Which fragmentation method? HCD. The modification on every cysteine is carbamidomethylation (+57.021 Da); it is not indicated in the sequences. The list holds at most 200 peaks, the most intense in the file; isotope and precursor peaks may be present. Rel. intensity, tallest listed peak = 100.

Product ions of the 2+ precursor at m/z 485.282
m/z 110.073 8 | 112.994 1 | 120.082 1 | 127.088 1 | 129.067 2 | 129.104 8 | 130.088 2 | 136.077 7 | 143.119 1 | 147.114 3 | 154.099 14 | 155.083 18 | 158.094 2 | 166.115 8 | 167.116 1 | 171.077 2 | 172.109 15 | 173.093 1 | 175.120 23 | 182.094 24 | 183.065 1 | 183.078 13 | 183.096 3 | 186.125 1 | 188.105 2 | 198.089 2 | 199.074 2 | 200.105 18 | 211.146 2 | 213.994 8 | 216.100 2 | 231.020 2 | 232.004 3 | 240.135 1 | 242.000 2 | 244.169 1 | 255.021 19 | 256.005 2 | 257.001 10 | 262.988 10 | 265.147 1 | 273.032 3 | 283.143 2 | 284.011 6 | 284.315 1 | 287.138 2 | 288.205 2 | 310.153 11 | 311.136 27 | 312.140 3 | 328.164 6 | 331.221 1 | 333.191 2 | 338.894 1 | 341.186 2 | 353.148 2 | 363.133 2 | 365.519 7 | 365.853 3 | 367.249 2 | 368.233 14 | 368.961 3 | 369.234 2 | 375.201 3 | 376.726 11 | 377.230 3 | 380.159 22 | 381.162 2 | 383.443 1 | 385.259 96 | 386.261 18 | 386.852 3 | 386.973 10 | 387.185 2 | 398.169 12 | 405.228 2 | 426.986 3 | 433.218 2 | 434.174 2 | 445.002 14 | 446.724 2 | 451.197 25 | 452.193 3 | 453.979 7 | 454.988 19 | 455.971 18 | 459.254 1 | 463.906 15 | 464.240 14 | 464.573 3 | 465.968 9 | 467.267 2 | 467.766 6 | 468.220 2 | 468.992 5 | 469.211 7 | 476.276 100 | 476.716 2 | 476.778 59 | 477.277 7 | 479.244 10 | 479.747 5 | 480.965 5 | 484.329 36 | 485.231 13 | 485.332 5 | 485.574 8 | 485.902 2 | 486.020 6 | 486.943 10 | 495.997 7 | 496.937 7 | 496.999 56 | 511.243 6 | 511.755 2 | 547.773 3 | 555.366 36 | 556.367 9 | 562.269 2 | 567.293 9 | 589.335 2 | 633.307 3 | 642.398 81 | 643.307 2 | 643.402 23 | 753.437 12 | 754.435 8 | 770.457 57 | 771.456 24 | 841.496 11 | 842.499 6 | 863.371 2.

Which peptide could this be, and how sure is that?
1. QAQSAVPLR 99%

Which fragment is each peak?
precursor-H2O^2 = 476.28, y3 = 385.26, y6 = 642.40, precursor-H2O^2 iso1 = 476.78, y7 = 770.46, y5 = 555.37, b3-NH3 = 311.14, b2-H2O = 182.09, y7 iso1 = 771.46, y1 = 175.12, y6 iso1 = 643.40, b2 = 200.11, y3 iso1 = 386.26, a2 = 172.11, y3-NH3 = 368.23, b2-NH3 = 183.08, b4-NH3 = 398.17, y7-NH3 = 753.44, b3-H2O = 310.15, y8 = 841.50, y7-H2O^2 = 376.73, b6-H2O = 567.29, y5 iso1 = 556.37, y7-NH3 iso1 = 754.44, b5-NH3 = 469.21, precursor-H2O^2 iso2 = 477.28, y8 iso1 = 842.50, b3 = 328.16, y7-H2O^2 iso1 = 377.23, b3-NH3 iso1 = 312.14, b2-H2O iso1 = 183.10, b5-H2O = 468.22, AQS internal = 287.14, PL internal = 211.15, QS-H2O internal = 198.09, QS-CO internal = 188.11, y3-H2O = 367.25, y2 = 288.21, QS internal = 216.10, y1-NH3 = 158.09, y3-NH3 iso1 = 369.23

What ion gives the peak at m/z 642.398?
The ion y6 accounts for m/z 642.398: the last 6 residues (SAVPLR), charge 1+.